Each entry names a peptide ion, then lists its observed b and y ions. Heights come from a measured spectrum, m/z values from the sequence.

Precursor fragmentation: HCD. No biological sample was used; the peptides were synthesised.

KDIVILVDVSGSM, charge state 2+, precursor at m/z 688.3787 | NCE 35
150.058 (100) "y1"
237.090 (75) "y2"
244.129 (24) "b2"
294.112 (19) "y3"
357.213 (30) "b3"
381.144 (29) "y4"
391.263 (7) "b7++"
456.282 (40) "b4"
480.212 (8) "y5"
498.310 (5) "b9++"
541.826 (4) "b10++"
569.366 (74) "b5"
595.239 (13) "y6"
682.450 (47) "b6"
694.308 (7) "y7"
781.518 (47) "b7"
807.392 (8) "y8"
896.545 (59) "b8"
995.614 (23) "b9"
1082.646 (7) "b10"
1139.667 (6) "b11"

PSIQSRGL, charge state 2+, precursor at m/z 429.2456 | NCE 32
132.102 (6) "y1"
185.092 (22) "b2"
298.176 (2) "b3"
345.224 (2) "y3"
432.257 (15) "y4"
560.315 (43) "y5"
673.399 (45) "y6"
726.389 (2) "b7"
760.431 (100) "y7"

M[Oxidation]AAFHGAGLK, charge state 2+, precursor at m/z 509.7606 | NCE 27
147.113 (37) "y1"
219.080 (78) "b2"
260.197 (5) "y2"
290.117 (48) "b3"
291.672 (5) "y6++"
317.218 (10) "y3"
365.206 (7) "y7++"
380.166 (3) "b8++"
388.255 (5) "y4"
400.724 (31) "y8++"
436.243 (18) "y9++"
437.185 (8) "b4"
445.277 (44) "y5"
574.244 (12) "b5"
582.336 (57) "y6"
631.266 (3) "b6"
702.303 (7) "b7"
729.404 (92) "y7"
759.324 (12) "b8"
800.441 (100) "y8"
871.478 (26) "y9"
872.408 (27) "b9"

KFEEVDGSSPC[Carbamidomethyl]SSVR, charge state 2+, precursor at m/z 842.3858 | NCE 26
705.335 (33) "y6"
748.351 (33) "b6"
936.420 (100) "y9"
1051.447 (100) "y10"

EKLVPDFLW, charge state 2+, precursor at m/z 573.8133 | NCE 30
205.097 (100) "y1"
258.145 (21) "b2"
318.181 (25) "y2"
371.229 (18) "b3"
415.226 (2) "b7++"
465.250 (2) "y3"
470.297 (53) "b4"
677.329 (46) "y5"
682.377 (12) "b6"
776.398 (2) "y6"
829.445 (42) "b7"
942.529 (26) "b8"

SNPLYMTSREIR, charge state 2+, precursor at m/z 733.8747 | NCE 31
175.119 (33) "y1"
202.082 (27) "b2"
288.203 (100) "y2"
299.135 (19) "b3"
412.219 (12) "b4"
417.246 (2) "y3"
528.269 (7) "y8++"
575.282 (3) "b5"
633.337 (58) "y10++"
660.379 (2) "y5"
690.359 (7) "y11++"
706.323 (2) "b6"
761.426 (5) "y6"
892.467 (11) "y7"
1050.504 (7) "b9"
1055.530 (13) "y8"
1168.614 (2) "y9"
1179.546 (53) "b10"
1265.667 (8) "y10"
1292.630 (14) "b11"

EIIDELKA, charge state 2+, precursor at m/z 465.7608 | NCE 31
218.150 (55) "y2"
243.134 (22) "b2"
331.234 (32) "y3"
344.697 (9) "y6++"
460.277 (21) "y4"
471.245 (13) "b4"
575.304 (100) "y5"
600.288 (2) "b5"
688.388 (64) "y6"
801.472 (2) "y7"

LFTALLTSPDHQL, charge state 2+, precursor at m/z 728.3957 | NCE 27
132.102 (2) "y1"
260.160 (4) "y2"
261.160 (41) "b2"
362.207 (24) "b3"
397.219 (17) "y3"
433.245 (32) "b4"
512.246 (3) "y4"
546.329 (36) "b5"
598.320 (4) "y11++"
598.819 (2) "b11++"
609.299 (65) "y5"
659.413 (16) "b6"
662.848 (8) "b12++"
671.854 (3) "y12++"
696.331 (64) "y6"
760.460 (5) "b7"
797.379 (100) "y7"
847.492 (3) "b8"
910.463 (84) "y8"
1023.547 (43) "y9"
1094.584 (24) "y10"
1195.632 (42) "y11"
1196.631 (15) "b11"
1342.700 (3) "y12"

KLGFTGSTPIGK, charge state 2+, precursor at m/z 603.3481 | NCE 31
147.113 (15) "y1"
204.134 (85) "y2"
242.186 (16) "b2"
299.208 (5) "b3"
317.218 (8) "y3"
414.271 (85) "y4"
445.243 (4) "b9++"
446.276 (8) "b4"
515.319 (10) "y5"
530.295 (1) "b11++"
539.301 (1) "y11++"
547.324 (5) "b5"
602.351 (4) "y6"
604.345 (5) "b6"
659.372 (27) "y7"
691.377 (4) "b7"
760.420 (40) "y8"
792.425 (42) "b8"
889.478 (4) "b9"
907.488 (14) "y9"
964.510 (100) "y10"
1002.562 (30) "b10"
1059.583 (10) "b11"
1077.594 (49) "y11"

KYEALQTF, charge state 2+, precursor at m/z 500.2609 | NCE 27
166.086 (100) "y1"
267.134 (60) "y2"
292.166 (5) "b2"
367.198 (6) "b6++"
417.721 (8) "b7++"
421.208 (6) "b3"
492.245 (23) "b4"
605.329 (53) "b5"
733.388 (55) "b6"
834.436 (36) "b7"

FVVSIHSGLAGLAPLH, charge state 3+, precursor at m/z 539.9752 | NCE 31
156.077 (84) "y1"
247.144 (64) "b2"
269.161 (9) "y2"
275.671 (2) "y5++"
346.213 (4) "b3"
366.214 (88) "y3"
414.224 (1) "b8++"
433.245 (1) "b4"
437.251 (50) "y4"
536.799 (38) "y11++"
550.335 (5) "y5"
593.341 (9) "y12++"
607.356 (25) "y6"
636.857 (24) "y13++"
678.393 (19) "y7"
683.388 (1) "b6"
686.391 (100) "y14++"
735.925 (12) "y15++"
791.477 (3) "y8"
827.441 (4) "b8"
848.499 (12) "y9"
935.531 (28) "y10"
940.525 (5) "b9"
1011.562 (2) "b10"
1068.584 (6) "b11"
1072.590 (6) "y11"